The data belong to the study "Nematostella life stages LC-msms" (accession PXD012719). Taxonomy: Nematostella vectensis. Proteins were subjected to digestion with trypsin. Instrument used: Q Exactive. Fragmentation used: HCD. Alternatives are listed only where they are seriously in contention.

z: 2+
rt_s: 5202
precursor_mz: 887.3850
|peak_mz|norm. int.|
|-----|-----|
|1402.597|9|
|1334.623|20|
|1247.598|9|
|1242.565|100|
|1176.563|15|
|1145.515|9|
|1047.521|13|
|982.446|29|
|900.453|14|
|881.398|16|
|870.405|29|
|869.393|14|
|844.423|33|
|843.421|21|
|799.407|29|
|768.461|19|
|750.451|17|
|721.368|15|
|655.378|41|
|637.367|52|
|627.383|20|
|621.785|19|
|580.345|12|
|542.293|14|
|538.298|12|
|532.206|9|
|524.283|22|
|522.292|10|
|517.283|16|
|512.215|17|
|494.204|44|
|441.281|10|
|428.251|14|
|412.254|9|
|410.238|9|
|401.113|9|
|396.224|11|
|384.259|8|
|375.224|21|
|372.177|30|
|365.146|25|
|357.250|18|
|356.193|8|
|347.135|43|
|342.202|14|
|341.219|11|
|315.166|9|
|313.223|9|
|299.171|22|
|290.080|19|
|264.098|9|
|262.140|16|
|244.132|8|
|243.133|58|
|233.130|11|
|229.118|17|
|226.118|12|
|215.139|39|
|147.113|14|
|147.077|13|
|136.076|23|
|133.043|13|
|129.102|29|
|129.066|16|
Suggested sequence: LEEC[Carbamidomethyl]PYTC[Carbamidomethyl]GFC[Carbamidomethyl]PLK (confidence 99%)
Mods: carbamidomethylation on C4, carbamidomethylation on C8 and carbamidomethylation on C11; Formula: C77H116N18O24S3; Error: -1.0 ppm; Matched intensity: 35%; Protein match: ShKT domain-containing protein (NEMVEDRAFT_v1g198760, A7RLA1); Position in protein: 349-362; Taxon: Nematostella vectensis; Observed mass: 1772.755 Da; Cleavage: one end was not made by the enzyme; Stretches of unproven order: L1-E2, G9-F10, P12-L13
Fragment matches: 147.113 = y1, 357.250 = y3, 517.283 = y4, 721.368 = y6, 881.398 = y7, 982.446 = y8, 1145.515 = y9, 1242.565 = y10, 621.785 = y10++, 1402.597 = y11, 243.133 = b2, 372.177 = b3, 532.206 = b4, 129.102 = y1-H2O, 215.139 = a2, 133.043 = imm C(cam), 136.076 = imm Y